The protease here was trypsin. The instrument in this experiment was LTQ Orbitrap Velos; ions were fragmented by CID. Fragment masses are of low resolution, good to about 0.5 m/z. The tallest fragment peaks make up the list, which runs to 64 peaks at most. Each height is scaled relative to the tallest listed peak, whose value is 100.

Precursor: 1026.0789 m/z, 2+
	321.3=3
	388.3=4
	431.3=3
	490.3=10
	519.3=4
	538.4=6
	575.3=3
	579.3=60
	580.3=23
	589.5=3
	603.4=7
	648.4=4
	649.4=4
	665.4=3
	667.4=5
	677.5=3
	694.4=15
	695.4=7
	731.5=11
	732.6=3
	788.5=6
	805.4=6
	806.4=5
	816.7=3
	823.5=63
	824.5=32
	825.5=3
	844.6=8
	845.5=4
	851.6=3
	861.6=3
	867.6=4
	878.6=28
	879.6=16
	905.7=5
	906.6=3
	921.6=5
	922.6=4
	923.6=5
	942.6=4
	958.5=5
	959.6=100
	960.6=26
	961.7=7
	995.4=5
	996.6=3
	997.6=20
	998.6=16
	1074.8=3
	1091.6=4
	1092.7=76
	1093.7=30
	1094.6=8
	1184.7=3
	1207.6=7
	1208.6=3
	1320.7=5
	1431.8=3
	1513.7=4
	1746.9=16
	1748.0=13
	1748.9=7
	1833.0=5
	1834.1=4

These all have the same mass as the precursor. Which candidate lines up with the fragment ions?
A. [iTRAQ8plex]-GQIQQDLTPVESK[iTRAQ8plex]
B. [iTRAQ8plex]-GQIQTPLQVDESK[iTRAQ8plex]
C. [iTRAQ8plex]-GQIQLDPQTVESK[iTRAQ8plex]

Answer: C

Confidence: very high
Annotated peaks:
y2	538.4
y3	667.4
y5	867.6
y7	1092.7
y8	1207.6
y9	1320.7
b2	490.3
b3	603.4
b4	731.5
b5	844.6
b6	959.6
b8	1184.7
b11	1513.7
y3-H2O	649.4
y7-H2O	1074.8
y10-NH3	1431.8
b6-NH3	942.6
a5	816.7
b4 isotope	732.6
b6 isotope	960.6
y7 isotope	1093.7
y8 isotope	1208.6